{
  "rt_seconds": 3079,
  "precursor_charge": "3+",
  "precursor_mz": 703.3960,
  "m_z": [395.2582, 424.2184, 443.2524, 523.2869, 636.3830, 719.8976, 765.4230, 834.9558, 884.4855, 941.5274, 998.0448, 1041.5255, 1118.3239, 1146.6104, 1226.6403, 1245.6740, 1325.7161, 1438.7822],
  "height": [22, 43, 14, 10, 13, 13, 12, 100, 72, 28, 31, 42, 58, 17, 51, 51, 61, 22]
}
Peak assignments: {"424.2184": "y3 +YNK", "523.2869": "y4 +V", "636.3830": "y5 +L", "765.4230": "y6 +E", "1041.5255": "y8 +EF", "1226.6403": "y9 +K[Carbamidomethyl]", "1325.7161": "y10 +V", "1438.7822": "y11 +I", "719.8976": "y11(2+)", "834.9558": "y13(2+) +TE", "884.4855": "y14(2+) +V", "998.0448": "y16(2+) +NI", "443.2524": "internal-IVTE"}
Best match: INIVTEIVK[Carbamidomethyl]EFELVYNK - highly likely
Modified residues: carbamidomethylation on K9
Precursor mass error: +4.6 ppm
Bonds covered: 11 of 16
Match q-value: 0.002
Precursor neutral mass: 2107.166 Da

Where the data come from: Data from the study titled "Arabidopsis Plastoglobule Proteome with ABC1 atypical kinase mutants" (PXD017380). Sample species: Arabidopsis thaliana. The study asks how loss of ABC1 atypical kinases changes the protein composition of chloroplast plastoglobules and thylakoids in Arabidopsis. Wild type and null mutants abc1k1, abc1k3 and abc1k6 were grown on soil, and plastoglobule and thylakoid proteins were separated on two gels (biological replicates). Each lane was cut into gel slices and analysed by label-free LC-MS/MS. Cleavage enzyme: trypsin. These spectra were measured on Q Exactive.